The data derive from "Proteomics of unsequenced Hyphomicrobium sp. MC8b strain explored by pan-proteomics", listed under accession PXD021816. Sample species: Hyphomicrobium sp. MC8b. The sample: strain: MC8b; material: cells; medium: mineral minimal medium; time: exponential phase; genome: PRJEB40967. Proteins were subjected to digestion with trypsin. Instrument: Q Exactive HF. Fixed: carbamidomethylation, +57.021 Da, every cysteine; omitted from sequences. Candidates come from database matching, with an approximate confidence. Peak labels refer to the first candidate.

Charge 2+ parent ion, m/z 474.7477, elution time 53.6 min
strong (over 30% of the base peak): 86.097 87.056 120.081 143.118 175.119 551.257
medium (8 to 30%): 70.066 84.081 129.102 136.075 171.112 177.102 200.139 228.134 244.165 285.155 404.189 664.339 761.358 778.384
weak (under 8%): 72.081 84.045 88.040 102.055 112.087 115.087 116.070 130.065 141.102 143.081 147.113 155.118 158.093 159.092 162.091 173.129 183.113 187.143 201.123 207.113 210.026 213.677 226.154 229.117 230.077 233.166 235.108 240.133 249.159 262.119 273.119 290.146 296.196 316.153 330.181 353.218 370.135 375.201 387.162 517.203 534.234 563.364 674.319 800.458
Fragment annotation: 175.119 y1 +R, 290.146 y2 +D, 404.189 y3 +N, 551.257 y4 +F, 664.339 y5 +I, 778.384 y6 +N, 171.112 b2 +GL, 285.155 b3 +N, 158.093 y1-NH3, 273.119 y2-NH3, 387.162 y3-NH3, 534.234 y4-NH3, 761.358 y6-NH3, 143.118 a2, 200.139 internal LN-CO, 228.134 internal LN, 230.077 internal ND, 262.119 internal FN, 375.201 internal NIF, 86.097 immonium L/I, 87.056 immonium N, 88.040 immonium D, 112.087 immonium R-NH3, 120.081 immonium F
Rank 1: GLNIFNDR (confidence 99%)
Modifications: none
Elemental formula: C41H65N13O13
Monoisotopic mass: 947.4825 Da
Backbone bonds with an ion: 6 of 7
Neutral mass: 947.481 Da
Order not fixed by the main ion series: G1-L2